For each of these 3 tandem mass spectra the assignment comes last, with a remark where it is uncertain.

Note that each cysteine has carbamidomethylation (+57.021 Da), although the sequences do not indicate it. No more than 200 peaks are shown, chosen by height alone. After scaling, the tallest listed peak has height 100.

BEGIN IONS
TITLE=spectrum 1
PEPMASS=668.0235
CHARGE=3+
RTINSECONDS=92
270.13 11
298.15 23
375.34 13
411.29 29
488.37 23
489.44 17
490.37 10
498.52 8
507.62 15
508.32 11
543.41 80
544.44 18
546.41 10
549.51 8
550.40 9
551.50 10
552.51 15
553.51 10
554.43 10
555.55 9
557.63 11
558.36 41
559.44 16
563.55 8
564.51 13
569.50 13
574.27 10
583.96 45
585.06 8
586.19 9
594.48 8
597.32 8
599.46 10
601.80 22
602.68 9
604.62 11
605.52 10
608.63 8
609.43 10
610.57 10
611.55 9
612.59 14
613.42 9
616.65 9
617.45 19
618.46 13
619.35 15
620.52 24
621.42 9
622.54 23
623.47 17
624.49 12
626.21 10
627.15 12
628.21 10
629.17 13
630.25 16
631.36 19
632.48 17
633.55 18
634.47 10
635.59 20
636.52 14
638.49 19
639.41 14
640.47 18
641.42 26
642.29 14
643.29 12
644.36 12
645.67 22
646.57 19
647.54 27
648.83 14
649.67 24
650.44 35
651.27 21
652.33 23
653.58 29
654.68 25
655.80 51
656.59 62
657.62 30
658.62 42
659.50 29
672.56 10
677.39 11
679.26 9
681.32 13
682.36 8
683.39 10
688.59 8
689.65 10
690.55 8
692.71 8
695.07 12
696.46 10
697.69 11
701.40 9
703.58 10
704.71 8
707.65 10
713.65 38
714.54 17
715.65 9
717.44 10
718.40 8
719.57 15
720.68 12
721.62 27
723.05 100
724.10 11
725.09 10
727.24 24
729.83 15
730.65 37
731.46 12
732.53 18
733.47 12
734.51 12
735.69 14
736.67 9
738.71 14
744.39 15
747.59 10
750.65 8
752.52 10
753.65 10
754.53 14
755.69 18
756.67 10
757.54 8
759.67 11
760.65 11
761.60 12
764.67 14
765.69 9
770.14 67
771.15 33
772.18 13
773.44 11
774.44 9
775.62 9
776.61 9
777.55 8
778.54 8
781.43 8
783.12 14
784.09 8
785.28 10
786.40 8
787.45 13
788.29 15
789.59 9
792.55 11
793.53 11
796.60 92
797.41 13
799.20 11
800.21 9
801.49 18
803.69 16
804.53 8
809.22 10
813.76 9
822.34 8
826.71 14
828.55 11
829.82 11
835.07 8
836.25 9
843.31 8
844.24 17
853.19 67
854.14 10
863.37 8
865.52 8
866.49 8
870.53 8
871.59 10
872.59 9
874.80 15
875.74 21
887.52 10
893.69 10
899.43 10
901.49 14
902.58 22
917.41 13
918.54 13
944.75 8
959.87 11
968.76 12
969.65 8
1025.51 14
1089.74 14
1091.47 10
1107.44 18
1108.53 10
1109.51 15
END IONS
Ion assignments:
y5 543.41
y6 +L 656.59
y9 +SSA 901.49
y14 2+ 723.05
y15 2+ +F 796.60
y16 2+ +L 853.19
b3 +(+26)-DGV 298.15
b4 +L 411.29
b5 +F 558.36
b14 2+ 730.65
b15-H2O 2+ 770.14
y5 13C 544.44
b5 13C 559.44
y6 13C 657.62
Possible peptides: {"(+26)-DGVLFTPPFTSSALPGITR": "85%", "another sequence or form": "15%"}
Mass error: -4.2 ppm | Backbone bonds with an ion: 6 of 18 | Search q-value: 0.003

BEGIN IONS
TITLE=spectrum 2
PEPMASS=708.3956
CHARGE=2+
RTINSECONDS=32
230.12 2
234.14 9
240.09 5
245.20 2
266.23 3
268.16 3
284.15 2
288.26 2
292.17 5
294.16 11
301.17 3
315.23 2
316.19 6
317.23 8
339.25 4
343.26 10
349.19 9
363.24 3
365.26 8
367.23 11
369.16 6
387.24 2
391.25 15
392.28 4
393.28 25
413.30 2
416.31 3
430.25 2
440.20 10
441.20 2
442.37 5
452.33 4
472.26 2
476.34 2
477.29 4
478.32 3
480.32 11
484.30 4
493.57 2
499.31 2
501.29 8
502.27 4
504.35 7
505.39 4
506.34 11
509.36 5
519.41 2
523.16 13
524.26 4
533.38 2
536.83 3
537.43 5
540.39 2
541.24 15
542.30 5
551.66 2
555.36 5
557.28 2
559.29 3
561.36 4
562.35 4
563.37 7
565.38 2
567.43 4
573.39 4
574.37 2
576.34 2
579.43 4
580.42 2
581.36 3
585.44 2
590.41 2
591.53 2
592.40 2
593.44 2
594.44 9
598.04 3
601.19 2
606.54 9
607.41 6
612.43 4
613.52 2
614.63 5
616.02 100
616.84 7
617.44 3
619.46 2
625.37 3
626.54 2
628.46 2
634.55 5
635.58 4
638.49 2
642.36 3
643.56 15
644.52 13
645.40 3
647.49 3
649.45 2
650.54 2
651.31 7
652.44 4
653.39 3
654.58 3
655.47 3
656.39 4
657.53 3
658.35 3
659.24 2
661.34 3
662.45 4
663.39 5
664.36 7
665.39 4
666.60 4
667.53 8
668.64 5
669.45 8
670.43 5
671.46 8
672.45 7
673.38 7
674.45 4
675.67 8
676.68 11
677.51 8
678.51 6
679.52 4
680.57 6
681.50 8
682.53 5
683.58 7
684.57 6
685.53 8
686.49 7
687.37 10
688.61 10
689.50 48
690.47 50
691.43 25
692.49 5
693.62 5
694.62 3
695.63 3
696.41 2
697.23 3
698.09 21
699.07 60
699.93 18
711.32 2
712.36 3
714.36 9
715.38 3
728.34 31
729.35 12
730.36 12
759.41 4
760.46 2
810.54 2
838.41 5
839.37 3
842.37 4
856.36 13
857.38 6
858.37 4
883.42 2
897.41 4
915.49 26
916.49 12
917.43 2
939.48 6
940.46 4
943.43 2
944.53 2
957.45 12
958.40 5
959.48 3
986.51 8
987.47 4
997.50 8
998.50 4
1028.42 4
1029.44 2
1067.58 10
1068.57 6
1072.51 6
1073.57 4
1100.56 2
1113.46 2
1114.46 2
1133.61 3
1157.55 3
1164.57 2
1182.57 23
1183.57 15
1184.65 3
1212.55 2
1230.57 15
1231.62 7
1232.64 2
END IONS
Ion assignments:
y2 +SK 234.14
y3 +N(deam) 349.19
y4 +K 477.29
y8 915.49
y9 +A 986.51
y10 +F 1133.61
y11 +P 1230.57
y11 2+ 616.02
b4 430.25
b5 +A 501.29
b7 +PL 711.32
b9 +VE 939.48
b10 +K 1067.58
b11 +N(deam) 1182.57
y6-H2O 687.37
p-H2O 2+ 699.07
y8 13C 916.49
b9 13C 940.46
y9 13C 987.47
b10 13C 1068.57
b11 13C 1183.57
y11 13C 1231.62
Possible peptides: {"GKPFAPLVEKN(deam)SK": "98%"}
Mass error: -3.8 ppm | Backbone bonds with an ion: 8 of 12 | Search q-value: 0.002

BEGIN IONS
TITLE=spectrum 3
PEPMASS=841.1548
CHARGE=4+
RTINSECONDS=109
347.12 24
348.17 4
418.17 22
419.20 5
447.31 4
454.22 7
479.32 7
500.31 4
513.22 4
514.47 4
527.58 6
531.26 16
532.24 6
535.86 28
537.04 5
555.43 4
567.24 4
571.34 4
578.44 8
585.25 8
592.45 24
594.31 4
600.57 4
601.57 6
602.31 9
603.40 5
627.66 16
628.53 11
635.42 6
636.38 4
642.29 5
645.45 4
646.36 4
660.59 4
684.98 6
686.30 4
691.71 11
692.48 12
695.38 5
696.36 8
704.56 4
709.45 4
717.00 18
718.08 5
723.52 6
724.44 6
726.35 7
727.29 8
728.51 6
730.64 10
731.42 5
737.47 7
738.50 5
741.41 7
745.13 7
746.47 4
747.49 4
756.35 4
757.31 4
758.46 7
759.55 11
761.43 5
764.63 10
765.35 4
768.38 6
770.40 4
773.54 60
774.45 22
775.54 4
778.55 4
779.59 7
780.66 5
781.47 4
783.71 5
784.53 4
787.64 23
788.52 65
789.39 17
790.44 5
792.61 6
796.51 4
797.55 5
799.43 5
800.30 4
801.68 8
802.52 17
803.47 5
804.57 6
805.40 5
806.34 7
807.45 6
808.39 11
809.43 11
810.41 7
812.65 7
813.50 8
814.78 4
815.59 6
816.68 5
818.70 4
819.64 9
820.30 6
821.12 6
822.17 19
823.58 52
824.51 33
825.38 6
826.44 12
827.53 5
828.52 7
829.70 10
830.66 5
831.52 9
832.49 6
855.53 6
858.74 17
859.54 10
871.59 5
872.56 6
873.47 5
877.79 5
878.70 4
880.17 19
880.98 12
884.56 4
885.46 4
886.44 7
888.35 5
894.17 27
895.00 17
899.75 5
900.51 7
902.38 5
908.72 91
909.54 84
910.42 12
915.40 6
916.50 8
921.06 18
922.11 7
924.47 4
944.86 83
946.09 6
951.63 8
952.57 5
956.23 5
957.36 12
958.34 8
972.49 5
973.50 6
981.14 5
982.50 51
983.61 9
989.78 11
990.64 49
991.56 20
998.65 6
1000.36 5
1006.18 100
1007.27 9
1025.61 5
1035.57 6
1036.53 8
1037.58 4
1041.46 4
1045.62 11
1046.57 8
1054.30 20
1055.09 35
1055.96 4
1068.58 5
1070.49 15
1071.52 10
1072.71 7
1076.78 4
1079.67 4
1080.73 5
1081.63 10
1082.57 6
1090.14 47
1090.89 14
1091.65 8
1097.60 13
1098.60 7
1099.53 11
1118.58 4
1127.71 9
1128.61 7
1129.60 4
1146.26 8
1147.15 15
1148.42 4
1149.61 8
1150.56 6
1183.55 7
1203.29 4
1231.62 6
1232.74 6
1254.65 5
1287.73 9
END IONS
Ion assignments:
y3 +GDR 347.12
y4 +A 418.17
y5 +L 531.26
y6 +A 602.31
y15 2+ 823.58
y17 2+ +GL 908.72
y18 2+ +Y 990.64
y20 2+ +AQ 1090.14
b7 757.31
b8 +E 886.44
b9 +A 957.36
b10 +L 1070.49
b10 2+ 535.86
b11 2+ +L 592.45
b12 +A 1254.65
b14 2+ +QY 773.54
b17 2+ +GLA 894.17
b18 2+ +D 951.63
b21 2+ +CVH 1149.61
b23 2+ +YL 1287.73
b26 3+ +GQ(deam)A 944.86
b27 3+ +L 982.50
b28 3+ +A 1006.18
y6-NH3 585.25
y8 or y14 2+ 788.52
b16 2+ or b23 3+ 858.74
y4 13C 419.20
y5 13C 532.24
y6 13C 603.40
b9 13C 958.34
b10 13C 1071.52
Possible peptides: {"AEDRDAVEALLAQYGLADCVHYLGQ(deam)ALAGDR": "50%", "AEDRDAVEALLAQ(deam)YGLADCVHYLGQALAGDR": "20%", "another sequence or form": "30%"}

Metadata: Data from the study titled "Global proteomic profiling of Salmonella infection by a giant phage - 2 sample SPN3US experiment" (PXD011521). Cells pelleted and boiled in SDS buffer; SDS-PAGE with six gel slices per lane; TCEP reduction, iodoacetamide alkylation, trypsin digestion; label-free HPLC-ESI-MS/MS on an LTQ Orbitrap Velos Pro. Digestion: trypsin. Acquisition was done on LTQ Orbitrap Velos. Fragments were measured at unit resolution, so match them within 0.5 m/z.